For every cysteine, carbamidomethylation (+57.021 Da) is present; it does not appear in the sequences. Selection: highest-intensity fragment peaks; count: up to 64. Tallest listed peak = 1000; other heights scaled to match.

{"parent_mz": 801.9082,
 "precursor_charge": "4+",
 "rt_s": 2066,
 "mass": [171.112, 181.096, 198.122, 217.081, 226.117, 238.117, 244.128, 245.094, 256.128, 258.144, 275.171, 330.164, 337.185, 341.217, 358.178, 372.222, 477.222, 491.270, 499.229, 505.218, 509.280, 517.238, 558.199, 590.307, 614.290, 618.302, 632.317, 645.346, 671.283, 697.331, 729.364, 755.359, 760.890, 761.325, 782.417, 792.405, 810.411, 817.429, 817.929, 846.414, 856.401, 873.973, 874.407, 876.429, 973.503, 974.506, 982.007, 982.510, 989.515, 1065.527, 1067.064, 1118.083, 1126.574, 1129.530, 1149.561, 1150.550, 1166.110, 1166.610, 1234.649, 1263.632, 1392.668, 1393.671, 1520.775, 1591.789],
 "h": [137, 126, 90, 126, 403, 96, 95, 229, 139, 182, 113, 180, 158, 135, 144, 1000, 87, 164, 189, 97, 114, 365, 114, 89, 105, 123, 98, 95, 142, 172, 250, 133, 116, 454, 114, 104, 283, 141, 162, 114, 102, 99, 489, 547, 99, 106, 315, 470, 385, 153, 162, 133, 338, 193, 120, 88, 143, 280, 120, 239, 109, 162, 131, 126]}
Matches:
  KGW[Oxidation]EPM[Oxidation]LPTGISEIIKEHHLFGYHPQK - 0.70
  something else - 0.30
Precursor neutral mass: 3203.604 Da
Fragment matches: y3+ 372.222, y7+ 876.429, b7+ 874.407, y16++ M+1 982.510, b6+ 761.325, internal PQ 226.117, y8+ 989.515, b4+ 517.238, y9+ 1126.574, y16++ 982.007, b7-CH4SO+ 810.411, y20++ M+1 1166.610, y6+ 729.364, y10+ 1263.632, internal PM[Oxidation] 245.094, b10+ 1129.530, b4-H2O+ 499.229, y2-NH3+ 258.144, internal ISE 330.164, b6-CH4SO+ 697.331, y4-H2O+ 491.270, y13++ M+1 817.929, y18++ 1067.064, y11+ M+1 1393.671, b10-CH4SO+ 1065.527, internal PM[Oxidation]L 358.178, y20++ 1166.110, y13++ 817.429, internal PTG 256.128, internal GI 171.112, y12+ 1520.775, internal SE 217.081, y12++ 760.890, a7+ 846.414, y4+ 509.280, y2+ 275.171, y11+ 1392.668, b5+ 614.290, b7-H2O+ 856.401, y14++ 873.973, y16-NH3++ 973.503, y10++ 632.317, internal FGYH 505.218, internal PTG-H2O 238.117, internal PQ-CO 198.122

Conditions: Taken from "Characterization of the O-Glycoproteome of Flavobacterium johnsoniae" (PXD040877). The biological material was derived from Flavobacterium johnsoniae UW101. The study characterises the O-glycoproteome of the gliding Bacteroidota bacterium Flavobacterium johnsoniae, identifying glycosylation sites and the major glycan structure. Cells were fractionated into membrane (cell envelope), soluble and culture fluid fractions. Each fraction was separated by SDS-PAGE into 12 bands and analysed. Sample conditions: strain: UW101; material: soluble fraction; extract: SDS-PAGE gel bands, trypsin digest. Peptides were generated by digestion with trypsin. Data acquired on Orbitrap Fusion Lumos.